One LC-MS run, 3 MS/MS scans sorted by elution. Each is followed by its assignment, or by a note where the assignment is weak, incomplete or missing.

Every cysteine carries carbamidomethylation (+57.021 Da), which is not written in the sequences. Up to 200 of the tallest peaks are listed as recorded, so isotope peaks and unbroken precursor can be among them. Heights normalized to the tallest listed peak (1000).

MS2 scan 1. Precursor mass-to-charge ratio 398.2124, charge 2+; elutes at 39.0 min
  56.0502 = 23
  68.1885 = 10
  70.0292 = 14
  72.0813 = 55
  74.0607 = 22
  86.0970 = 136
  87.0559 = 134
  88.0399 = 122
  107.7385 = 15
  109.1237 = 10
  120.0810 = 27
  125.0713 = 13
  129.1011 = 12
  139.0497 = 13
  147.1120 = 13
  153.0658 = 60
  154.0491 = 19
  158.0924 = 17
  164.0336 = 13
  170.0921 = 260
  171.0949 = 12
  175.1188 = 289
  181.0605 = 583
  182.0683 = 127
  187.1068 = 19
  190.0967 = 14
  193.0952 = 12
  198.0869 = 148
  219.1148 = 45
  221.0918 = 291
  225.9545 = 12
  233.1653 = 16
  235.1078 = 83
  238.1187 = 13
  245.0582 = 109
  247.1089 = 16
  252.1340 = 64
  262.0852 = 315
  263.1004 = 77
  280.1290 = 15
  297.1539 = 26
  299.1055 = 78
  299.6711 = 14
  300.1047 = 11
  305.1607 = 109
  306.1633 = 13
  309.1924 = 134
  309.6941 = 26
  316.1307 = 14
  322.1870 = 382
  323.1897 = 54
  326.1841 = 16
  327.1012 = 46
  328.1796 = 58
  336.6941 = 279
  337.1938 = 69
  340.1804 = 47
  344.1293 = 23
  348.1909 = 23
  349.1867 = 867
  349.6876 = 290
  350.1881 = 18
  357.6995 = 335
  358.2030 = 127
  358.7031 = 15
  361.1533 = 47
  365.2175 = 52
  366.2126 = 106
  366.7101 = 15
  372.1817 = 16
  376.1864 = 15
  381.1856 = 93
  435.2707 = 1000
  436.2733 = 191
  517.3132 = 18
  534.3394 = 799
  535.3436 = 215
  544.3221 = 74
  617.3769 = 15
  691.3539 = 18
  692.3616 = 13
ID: no peptide assigned

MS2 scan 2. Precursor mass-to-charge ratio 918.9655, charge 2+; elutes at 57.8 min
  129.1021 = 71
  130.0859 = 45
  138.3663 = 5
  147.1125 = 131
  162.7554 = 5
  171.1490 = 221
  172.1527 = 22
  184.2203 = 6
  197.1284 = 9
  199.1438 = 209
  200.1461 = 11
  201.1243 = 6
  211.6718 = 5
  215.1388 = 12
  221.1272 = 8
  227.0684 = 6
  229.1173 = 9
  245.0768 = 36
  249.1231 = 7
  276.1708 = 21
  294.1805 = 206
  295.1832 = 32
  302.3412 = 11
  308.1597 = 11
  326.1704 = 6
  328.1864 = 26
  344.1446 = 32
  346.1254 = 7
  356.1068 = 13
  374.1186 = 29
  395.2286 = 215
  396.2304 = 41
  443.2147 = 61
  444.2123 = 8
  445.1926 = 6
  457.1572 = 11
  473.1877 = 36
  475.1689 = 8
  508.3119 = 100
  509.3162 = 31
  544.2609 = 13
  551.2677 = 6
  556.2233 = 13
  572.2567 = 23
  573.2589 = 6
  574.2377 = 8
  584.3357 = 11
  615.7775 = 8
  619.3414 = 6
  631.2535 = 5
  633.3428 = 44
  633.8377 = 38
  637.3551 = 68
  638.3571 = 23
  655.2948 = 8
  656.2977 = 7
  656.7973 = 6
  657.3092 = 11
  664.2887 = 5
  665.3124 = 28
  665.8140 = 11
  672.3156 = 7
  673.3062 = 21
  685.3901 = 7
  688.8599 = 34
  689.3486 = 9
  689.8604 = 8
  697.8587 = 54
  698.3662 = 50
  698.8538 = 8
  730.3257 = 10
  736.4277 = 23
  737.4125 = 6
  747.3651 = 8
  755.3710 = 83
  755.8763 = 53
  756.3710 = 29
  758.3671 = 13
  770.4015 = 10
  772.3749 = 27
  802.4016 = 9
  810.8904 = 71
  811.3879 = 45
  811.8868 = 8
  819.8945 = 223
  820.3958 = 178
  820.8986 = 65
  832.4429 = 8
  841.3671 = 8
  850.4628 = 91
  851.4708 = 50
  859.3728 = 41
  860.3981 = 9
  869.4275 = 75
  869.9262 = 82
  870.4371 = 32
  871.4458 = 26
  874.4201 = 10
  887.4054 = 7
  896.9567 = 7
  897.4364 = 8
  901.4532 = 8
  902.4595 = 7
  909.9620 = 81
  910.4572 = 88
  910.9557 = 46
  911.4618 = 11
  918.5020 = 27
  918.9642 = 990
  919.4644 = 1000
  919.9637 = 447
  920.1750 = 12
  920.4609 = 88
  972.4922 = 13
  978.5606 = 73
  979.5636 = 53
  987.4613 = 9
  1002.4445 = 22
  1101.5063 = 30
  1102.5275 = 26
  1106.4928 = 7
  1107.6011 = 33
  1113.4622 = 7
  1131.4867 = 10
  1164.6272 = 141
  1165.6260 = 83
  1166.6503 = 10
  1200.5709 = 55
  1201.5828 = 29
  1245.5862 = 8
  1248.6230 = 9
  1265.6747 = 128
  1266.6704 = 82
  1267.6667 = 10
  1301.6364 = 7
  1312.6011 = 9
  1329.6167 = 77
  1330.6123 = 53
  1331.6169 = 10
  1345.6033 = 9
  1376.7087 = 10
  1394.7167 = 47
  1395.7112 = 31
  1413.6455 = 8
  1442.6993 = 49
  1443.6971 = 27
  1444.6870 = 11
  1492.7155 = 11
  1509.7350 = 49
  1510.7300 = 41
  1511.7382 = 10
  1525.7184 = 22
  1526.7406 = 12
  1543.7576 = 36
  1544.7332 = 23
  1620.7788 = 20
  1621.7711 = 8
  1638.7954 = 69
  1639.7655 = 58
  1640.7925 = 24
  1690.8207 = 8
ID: not identified

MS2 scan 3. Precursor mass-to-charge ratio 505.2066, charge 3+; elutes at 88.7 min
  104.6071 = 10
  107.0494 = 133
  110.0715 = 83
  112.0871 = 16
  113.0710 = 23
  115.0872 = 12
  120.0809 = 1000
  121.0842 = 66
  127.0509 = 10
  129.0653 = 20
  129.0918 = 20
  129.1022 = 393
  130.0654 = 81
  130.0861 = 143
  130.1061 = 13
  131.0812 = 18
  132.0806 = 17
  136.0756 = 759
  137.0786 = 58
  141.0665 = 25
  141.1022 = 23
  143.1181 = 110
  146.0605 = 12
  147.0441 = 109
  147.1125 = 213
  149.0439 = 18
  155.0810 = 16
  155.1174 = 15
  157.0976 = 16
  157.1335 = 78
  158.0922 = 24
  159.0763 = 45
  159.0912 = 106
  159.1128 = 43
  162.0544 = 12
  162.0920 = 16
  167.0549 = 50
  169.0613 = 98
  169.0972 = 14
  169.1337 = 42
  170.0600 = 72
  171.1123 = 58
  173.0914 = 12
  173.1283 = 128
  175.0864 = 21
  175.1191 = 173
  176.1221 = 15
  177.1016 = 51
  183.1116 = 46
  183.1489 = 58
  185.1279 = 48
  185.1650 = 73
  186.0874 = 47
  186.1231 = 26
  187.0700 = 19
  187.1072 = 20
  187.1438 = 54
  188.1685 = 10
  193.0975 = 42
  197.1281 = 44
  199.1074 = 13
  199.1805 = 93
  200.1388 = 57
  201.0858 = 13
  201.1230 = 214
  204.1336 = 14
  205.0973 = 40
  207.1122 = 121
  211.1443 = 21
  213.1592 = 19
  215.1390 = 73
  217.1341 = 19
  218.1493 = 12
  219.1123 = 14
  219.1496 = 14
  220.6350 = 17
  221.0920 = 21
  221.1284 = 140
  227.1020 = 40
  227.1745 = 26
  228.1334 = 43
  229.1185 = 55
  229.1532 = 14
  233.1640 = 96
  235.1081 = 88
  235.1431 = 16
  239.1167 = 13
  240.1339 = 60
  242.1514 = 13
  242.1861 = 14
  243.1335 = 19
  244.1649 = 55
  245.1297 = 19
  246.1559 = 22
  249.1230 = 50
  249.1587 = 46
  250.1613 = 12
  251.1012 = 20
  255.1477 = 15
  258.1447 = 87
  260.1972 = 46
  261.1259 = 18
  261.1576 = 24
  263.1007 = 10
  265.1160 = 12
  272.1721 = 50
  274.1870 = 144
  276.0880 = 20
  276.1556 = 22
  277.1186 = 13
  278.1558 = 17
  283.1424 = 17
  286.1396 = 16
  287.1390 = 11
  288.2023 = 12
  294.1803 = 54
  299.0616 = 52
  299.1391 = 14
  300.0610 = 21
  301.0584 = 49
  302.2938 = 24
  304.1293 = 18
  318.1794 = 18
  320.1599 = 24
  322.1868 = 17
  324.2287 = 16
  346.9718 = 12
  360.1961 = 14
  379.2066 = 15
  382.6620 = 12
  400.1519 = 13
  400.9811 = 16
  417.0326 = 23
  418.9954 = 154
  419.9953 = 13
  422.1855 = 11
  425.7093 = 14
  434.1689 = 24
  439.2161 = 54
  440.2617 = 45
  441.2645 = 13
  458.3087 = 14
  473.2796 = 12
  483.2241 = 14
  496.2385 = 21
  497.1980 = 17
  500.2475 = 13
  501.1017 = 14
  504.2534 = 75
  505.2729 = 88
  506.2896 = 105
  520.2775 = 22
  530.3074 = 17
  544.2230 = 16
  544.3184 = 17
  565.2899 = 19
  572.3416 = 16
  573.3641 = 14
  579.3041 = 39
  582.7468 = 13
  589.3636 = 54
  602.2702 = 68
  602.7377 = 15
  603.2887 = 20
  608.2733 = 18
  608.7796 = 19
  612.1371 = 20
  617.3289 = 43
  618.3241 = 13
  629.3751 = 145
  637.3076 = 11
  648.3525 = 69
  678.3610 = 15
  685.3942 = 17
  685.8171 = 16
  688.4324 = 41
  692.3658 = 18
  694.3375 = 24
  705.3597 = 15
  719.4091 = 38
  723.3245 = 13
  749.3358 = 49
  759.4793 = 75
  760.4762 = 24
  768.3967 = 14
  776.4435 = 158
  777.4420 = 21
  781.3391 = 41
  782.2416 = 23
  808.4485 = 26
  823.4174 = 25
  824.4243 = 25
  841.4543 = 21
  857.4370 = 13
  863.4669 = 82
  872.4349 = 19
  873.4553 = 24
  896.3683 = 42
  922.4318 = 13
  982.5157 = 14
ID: unknown

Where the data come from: Enzymatic digestion was performed using trypsin.